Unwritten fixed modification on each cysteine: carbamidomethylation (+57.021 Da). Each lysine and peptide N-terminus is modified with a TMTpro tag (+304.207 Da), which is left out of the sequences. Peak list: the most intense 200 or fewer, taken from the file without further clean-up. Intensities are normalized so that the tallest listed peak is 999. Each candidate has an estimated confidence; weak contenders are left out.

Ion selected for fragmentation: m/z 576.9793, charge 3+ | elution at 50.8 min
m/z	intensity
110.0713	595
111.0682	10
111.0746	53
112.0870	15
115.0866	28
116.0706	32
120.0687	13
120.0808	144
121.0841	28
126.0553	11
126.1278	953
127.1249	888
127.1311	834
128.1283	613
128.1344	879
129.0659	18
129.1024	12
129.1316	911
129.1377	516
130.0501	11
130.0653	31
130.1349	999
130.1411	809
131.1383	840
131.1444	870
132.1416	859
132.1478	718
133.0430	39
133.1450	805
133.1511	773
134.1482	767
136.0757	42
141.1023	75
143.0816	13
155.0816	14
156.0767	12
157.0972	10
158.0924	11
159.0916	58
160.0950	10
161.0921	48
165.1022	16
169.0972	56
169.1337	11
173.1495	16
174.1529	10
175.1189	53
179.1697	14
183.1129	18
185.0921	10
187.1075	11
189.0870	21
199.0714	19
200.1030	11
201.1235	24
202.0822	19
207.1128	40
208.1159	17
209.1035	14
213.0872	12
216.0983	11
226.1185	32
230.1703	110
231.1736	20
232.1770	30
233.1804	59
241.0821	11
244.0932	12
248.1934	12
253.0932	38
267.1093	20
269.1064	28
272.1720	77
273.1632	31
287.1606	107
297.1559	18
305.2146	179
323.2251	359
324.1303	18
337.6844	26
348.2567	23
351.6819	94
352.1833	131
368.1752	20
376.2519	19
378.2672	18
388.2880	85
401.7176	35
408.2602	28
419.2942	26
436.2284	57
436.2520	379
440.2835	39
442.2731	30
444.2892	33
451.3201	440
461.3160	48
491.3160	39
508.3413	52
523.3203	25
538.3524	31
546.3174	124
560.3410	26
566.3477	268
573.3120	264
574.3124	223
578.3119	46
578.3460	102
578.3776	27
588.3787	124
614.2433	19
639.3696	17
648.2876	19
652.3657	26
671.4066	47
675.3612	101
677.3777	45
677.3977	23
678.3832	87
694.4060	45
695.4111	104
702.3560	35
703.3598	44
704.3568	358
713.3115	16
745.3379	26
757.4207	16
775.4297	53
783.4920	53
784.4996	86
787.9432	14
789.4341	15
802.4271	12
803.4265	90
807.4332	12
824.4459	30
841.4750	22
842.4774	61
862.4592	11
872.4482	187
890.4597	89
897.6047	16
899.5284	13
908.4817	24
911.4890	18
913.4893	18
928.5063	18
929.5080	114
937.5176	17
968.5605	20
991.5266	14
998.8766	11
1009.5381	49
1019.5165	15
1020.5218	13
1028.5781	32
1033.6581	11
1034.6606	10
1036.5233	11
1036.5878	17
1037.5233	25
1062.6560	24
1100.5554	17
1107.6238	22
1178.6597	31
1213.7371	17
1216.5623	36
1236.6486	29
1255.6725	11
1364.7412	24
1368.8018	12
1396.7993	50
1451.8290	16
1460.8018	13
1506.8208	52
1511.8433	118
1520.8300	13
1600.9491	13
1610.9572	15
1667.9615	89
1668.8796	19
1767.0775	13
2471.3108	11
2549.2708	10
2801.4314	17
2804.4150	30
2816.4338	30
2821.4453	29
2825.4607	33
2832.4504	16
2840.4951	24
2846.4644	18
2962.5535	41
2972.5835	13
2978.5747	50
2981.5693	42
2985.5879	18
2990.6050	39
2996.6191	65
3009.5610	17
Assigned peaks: imm H 110.0713, imm H 13C 111.0746, imm F 120.0808, imm F 13C 121.0841, tag reporter 126.1278, tag reporter 127.1249, tag reporter 127.1311, tag reporter 128.1283, tag reporter 128.1344, tag reporter 129.1316, tag reporter 129.1377, tag reporter 130.1349, tag reporter 130.1411, tag reporter 131.1383, tag reporter 131.1444, tag reporter 132.1416, tag reporter 132.1478, tag reporter 133.1450, tag reporter 133.1511, tag reporter 134.1482, b2^2 287.1606, intact tag 305.2146, b3^2 351.6819, a1 408.2602, b1 436.2520, y1 451.3201, y2 566.3477, b2 573.3120, y3-NH3 677.3777, y3 694.4060, b3 702.3560, y4-NH3 824.4459, y4 841.4750, y5 928.5063
Best candidate: MHEVSFQDK (99%)
PTMs: only the fixed ones
Formula: C64[13C]14H123N15[15N]4O22S
Explained intensity: 71%
Cleavages seen: 8 of 8
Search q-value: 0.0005
Source protein: Kinesin heavy chain isoform 5C (Kif5c, P56536)
Location: 676-684
Organism: Rattus norvegicus
Observed mass: 1727.916 Da

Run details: Derived from Rattus norvegicus. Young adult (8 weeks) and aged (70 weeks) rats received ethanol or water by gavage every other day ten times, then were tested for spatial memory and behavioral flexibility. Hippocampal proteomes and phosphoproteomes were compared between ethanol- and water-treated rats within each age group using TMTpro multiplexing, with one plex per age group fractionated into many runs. Conditions of this sample: material: hippocampus; time: young adult (8 weeks old at start); tmt mix: ethanol gavage and water gavage rats; fraction: 2. Enzymatic digestion was performed using trypsin. The spectra were recorded on Q Exactive HF.